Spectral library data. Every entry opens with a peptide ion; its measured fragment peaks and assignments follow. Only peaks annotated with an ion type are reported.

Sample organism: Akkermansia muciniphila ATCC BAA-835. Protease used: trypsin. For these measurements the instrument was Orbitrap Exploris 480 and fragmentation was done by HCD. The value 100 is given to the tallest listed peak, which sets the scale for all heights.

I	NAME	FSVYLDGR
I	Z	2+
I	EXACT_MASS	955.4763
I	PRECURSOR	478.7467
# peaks
(120.081, 80) immonium F
(136.076, 9) immonium Y
(158.092, 3) y1-NH3
(159.113, 7) internal SV-CO
(175.119, 8) y1
(187.107, 2) internal SV
(207.113, 33) a2
(215.114, 2) y2-NH3
(217.097, 14) b2-H2O
(232.140, 42) y2
(235.108, 23) b2
(235.144, 8) internal VY-CO
(249.161, 3) internal YL-CO
(263.139, 5) internal VY
(277.155, 2) internal YL
(316.166, 14) b3-H2O
(330.139, 3) y3-NH3
(334.176, 2) b3
(347.167, 14) y3
(350.170, 2) internal SVY
(392.182, 1) internal YLD
(443.224, 2) y4-NH3
(460.249, 35) y4
(606.287, 3) y5-NH3
(623.314, 100) y5
(722.383, 63) y6
(791.403, 5) y7-H2O
(809.416, 55) y7
END
Confidence: 99%

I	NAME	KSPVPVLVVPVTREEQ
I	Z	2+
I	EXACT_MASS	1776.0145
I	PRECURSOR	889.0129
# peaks
(147.076, 1) y1
(169.133, 8) internal PV-CO
(185.092, 2) internal SP
(197.128, 11) internal PV
(198.123, 2) b2-H2O
(216.134, 5) b2
(284.160, 7) internal SPV
(310.212, 7) internal PVL
(313.187, 2) b3
(384.261, 7) a4
(393.249, 3) internal PVPV
(394.245, 8) b4-H2O
(395.228, 5) b4-NH3
(409.281, 10) internal VPVL
(412.255, 23) b4
(506.334, 3) internal PVPVL
(508.350, 8) internal PVLVV
(580.384, 1) a6
(605.404, 4) internal PVPVLV
(608.376, 3) b6
(683.391, 15) y12 2+
(721.462, 5) b7
(781.451, 6) y14 2+
(815.978, 4) b15 2+
(820.532, 5) b8
(824.970, 6) y15 2+
(841.408, 2) y7-NH3
(858.431, 45) y7
(880.010, 9) p-H2O 2+
(919.600, 8) b9
(957.500, 24) y8
(1056.568, 21) y9
(1169.652, 18) y10
(1268.722, 6) y11
(1348.741, 2) y12-NH3
(1365.774, 100) y12
(1464.848, 3) y13
(1561.890, 6) y14
(1648.938, 3) y15
END
Confidence: 99%

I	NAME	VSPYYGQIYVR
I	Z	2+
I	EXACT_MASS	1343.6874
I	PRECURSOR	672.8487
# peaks
(136.076, 11) immonium Y
(157.096, 3) internal SP-CO
(159.113, 10) a2
(169.097, 2) b2-H2O
(175.119, 11) y1
(185.092, 3) internal SP
(187.107, 8) b2
(233.128, 47) internal PY-CO
(261.123, 29) internal PY
(266.149, 3) b3-H2O
(348.155, 5) internal SPY
(424.187, 7) internal PYY
(437.250, 8) y3
(531.277, 3) y8 2+
(550.334, 9) y4
(579.800, 44) y9 2+
(609.262, 3) internal PYYGQ
(623.319, 6) y10 2+
(678.396, 7) y5
(735.414, 59) y6
(881.451, 3) y7-NH3
(898.478, 100) y7
(1061.542, 45) y8
(1158.593, 27) y9
(1245.622, 3) y10
END
Confidence: 99%

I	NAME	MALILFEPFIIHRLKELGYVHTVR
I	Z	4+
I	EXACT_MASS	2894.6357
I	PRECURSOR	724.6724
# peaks
(102.055, 4) immonium E
(104.053, 12) immonium M
(120.081, 18) immonium F
(136.076, 5) immonium Y
(175.090, 20) a2
(175.118, 6) y1
(185.128, 5) internal AL
(199.180, 22) internal LI-CO
(203.085, 48) b2
(217.134, 6) internal PF-CO
(227.102, 4) internal EP
(227.175, 18) internal LI
(233.165, 15) internal LF-CO
(245.129, 6) internal PF
(249.124, 9) internal FE-CO
(261.159, 16) internal LF
(274.187, 9) y2
(277.118, 9) internal FE
(298.214, 7) internal ALI
(316.169, 55) b3
(340.258, 4) internal LIL
(358.212, 5) y3-NH3
(390.203, 6) internal LFE
(401.260, 10) a4
(429.253, 15) b4
(512.292, 6) y4
(611.351, 4) y5
(693.407, 84) y17 3+
(735.926, 5) y12 2+
(736.422, 19) y18 3+
(774.433, 5) y6
(785.445, 27) y19 3+
(804.460, 16) y13 2+
(823.141, 39) y20 3+
(831.449, 11) y7
(860.824, 7) y21 3+
(861.000, 19) y14 2+
(861.501, 22) y14 2+ iso1
(917.541, 19) y15 2+
(944.529, 7) y8
(991.079, 11) y16 2+
(1039.609, 100) y17 2+
(1073.579, 8) y9
(1104.132, 29) y18 2+
(1177.662, 30) y19 2+
(1234.203, 9) y20 2+
END
Confidence: 90%